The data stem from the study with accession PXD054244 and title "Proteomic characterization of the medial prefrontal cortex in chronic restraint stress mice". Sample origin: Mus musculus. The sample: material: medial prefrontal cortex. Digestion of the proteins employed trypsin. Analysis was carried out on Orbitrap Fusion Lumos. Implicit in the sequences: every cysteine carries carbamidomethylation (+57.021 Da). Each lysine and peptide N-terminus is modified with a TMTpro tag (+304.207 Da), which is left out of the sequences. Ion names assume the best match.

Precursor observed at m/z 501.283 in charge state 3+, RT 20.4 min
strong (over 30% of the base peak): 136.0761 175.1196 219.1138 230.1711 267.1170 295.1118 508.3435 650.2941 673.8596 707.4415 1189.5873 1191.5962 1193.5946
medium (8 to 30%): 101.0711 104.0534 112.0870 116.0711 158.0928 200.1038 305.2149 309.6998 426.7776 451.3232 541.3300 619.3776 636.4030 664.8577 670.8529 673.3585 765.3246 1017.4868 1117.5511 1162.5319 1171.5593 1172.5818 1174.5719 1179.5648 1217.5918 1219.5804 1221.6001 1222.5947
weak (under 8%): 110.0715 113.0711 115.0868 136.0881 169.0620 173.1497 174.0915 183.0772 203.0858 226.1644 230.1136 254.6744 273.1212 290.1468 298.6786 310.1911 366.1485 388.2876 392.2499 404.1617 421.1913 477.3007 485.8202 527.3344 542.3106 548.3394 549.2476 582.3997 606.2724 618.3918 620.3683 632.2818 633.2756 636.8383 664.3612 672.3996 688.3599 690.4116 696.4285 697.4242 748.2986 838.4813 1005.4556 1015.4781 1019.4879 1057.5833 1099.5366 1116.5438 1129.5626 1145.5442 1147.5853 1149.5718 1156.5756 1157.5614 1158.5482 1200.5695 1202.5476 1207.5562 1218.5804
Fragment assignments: 175.12 [y1], 650.29 [y5], 305.21 [intact tag], 426.78 [b2(2+)], 158.09 [y1-17], 112.09 [imm. R-17], 101.07 [imm. Q], 104.05 [imm. M], 765.32 [y6], 541.33 [b4(2+)], 549.25 [y4], 273.12 [y2-17], 748.30 [y6-17], 477.30 [b3(2+)], 290.15 [y2], 632.28 [y5-18], 421.19 [y3], 664.36 [b6(2+)], 404.16 [y3-17]
Likeliest peptide: KDTQMDR 99%
Mods: only the fixed ones | Calculated monoisotopic mass: 1500.8216 Da | Intensity explained: 22% | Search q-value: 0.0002 | Protein match: Acetoacetyl-CoA synthetase (Aacs, Q9D2R0) | Location: 25-31 | Species: Mus musculus | Residues whose order the peaks leave open: none